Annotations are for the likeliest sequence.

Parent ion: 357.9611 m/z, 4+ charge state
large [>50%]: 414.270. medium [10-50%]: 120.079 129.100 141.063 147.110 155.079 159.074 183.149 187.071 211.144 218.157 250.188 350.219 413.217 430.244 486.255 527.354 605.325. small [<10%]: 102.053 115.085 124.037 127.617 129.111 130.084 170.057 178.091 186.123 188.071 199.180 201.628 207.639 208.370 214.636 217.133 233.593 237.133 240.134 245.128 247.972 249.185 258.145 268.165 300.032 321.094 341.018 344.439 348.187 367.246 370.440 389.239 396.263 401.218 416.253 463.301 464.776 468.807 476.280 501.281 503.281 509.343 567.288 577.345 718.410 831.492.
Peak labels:
ion	m/z
y1 +K	147.110
y3 +NS	348.187
y4 +K	476.280
y5 +E	605.325
y6 +L	718.410
y7 +L	831.492
y7(2+)	416.253
y8(2+) +P	464.776
b2 +GK	186.123
b4 +PF	430.244
b5 +A	501.281
y1-NH3	130.084
b4-NH3	413.217
immonium F	120.079
Matches:
1. GKPFAPLLEKNSK [0.99]
Mods: none | Error: +1.1 ppm | Matched intensity: 18% | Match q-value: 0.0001

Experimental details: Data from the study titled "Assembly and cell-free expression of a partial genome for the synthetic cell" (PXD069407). Conditions of this sample: material: cell-free expression reaction (PURE system); time: 16 h at 37 °C; extract: tryptic digest. Digestion of the proteins employed trypsin. Data acquired on Q Exactive.